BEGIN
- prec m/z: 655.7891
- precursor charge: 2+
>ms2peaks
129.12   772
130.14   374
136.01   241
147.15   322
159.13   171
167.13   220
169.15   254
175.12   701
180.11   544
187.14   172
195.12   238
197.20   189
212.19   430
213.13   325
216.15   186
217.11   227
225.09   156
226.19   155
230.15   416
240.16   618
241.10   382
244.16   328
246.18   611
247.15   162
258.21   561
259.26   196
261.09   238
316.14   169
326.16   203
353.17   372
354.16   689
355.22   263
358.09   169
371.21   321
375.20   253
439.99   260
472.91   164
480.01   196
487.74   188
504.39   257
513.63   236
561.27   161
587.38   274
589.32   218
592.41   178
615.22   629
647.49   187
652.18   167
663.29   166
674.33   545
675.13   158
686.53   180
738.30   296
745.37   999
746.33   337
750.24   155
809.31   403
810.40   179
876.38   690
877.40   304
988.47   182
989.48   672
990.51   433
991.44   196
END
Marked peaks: y1 175.12; b3-17 354.16; b2-18 240.16; y2 246.18; b2 258.21; a2 230.15; y7 809.31; b3-18 353.17; b3 371.21; y6 738.30; y4 504.39; y3 375.20; y5^2 326.16; y7 M+1 810.40
Candidate: QELMASM(+15.99)EEAR
ID confidence: 99%
Molecular formula: C51H87N15O21S2 | Precursor error: -0.4 ppm | Share of listed intensity explained: 28% | Cleavages seen: 9 of 10 | Organism: Mus musculus | Observed mass: 1309.564 Da | Residues the ladder does not order: Q1-E2

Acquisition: Species: Mus musculus. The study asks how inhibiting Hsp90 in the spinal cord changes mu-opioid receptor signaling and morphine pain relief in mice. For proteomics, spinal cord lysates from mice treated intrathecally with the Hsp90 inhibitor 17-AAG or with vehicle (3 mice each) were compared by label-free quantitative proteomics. Sample details: material: spinal cord lysate; extract: SDS-PAGE gel slice, in-gel trypsin digest. The mass spectrometer used for acquisition was Orbitrap Fusion Lumos. The fragment scans are low resolution (about ±0.5 m/z).